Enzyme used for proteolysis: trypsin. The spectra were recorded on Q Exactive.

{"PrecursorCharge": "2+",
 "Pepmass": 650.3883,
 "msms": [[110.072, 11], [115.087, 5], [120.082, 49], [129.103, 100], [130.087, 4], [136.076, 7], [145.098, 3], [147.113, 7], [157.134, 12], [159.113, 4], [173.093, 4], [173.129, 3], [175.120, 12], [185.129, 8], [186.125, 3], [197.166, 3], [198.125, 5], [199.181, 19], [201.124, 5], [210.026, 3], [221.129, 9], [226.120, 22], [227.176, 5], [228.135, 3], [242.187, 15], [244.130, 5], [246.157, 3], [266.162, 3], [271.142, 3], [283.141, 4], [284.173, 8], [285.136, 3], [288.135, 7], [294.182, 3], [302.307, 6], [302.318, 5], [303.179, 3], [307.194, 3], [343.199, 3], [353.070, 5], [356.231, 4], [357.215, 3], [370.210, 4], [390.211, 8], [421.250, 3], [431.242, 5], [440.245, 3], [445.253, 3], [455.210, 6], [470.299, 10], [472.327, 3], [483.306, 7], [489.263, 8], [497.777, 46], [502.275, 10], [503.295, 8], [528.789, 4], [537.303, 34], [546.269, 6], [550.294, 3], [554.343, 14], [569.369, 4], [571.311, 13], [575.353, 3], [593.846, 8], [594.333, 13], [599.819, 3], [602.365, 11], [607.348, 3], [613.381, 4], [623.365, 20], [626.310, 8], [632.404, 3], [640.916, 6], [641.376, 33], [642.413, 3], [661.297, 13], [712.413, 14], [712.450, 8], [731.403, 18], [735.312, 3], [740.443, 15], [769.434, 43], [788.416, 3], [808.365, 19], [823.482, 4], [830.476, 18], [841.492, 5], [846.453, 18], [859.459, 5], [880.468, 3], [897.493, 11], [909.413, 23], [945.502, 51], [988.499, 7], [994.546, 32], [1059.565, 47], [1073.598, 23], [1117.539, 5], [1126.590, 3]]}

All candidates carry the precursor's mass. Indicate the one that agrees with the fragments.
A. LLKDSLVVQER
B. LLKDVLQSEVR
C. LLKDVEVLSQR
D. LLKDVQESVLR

Option: C; peptide: LLKDVEVLSQR. Count of matched b and y ions: 8 for A, 10 for B, 14 for C and 10 for D.

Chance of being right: 99%
Explained peaks: [(175.120, "y1"), (303.179, "y2"), (390.211, "y3"), (503.295, "y4"), (602.365, "y5"), (731.403, "y6"), (830.476, "y7"), (945.502, "y8"), (1073.598, "y9"), (537.303, "y9^2"), (593.846, "y10^2"), (227.176, "b2"), (470.299, "b4"), (569.369, "b5"), (528.789, "y9-17^2"), (199.181, "a2"), (343.199, "int. KDV"), (357.215, "int. LKD")]